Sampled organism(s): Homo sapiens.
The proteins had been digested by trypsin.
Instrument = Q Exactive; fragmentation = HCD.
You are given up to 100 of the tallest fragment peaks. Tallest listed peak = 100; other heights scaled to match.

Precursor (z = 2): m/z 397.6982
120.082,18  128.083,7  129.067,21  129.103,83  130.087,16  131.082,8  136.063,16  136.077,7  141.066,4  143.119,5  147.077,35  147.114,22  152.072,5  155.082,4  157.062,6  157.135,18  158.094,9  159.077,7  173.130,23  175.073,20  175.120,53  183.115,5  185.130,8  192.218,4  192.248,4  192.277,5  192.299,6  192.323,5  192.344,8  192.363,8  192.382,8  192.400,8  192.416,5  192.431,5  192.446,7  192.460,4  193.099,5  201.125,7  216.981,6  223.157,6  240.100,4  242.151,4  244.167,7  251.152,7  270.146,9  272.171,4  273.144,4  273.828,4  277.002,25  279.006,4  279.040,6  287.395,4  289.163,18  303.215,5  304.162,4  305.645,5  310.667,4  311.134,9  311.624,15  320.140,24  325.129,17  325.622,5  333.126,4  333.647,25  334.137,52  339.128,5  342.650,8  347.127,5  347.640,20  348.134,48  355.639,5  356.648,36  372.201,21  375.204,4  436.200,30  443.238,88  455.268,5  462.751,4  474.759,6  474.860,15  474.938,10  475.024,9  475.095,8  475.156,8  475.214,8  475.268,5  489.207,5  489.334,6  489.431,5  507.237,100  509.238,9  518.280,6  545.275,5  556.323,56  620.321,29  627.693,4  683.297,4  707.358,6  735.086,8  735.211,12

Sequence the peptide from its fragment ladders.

Precursor m/z 397.6982 at 2+ works out to 793.382 Da neutral mass.

y series from the C-terminal end, starting value H2O + H+ (19.018):
y1 175.120: +156.102 = R
y2 289.163: +114.043 = N
y3 436.200: +147.037 = M(+15.99)
y4 507.237: +71.037 = A
y5 620.321: +113.084 = L/I
y6 707.358: +87.037 = S
From the last y ion to the intact peptide (MH+): 87.03 = S

The matched sequence, SSLAM[Oxidation]NR, has a theoretical mass of 793.375 Da. Telling L from I takes more than these masses.

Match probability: 0.99
Ion assignments:
mz,ion
147.08,a2
157.06,b2-H2O
158.09,y1-NH3
175.07,b2
175.12,y1
270.15,b3-H2O
289.16,y2
310.67,y5++
333.13,int(AM[Oxidation]N)
372.20,y3-CH4SO
436.20,y3
443.24,y4-CH4SO
507.24,y4
556.32,y5-CH4SO
620.32,y5
707.36,y6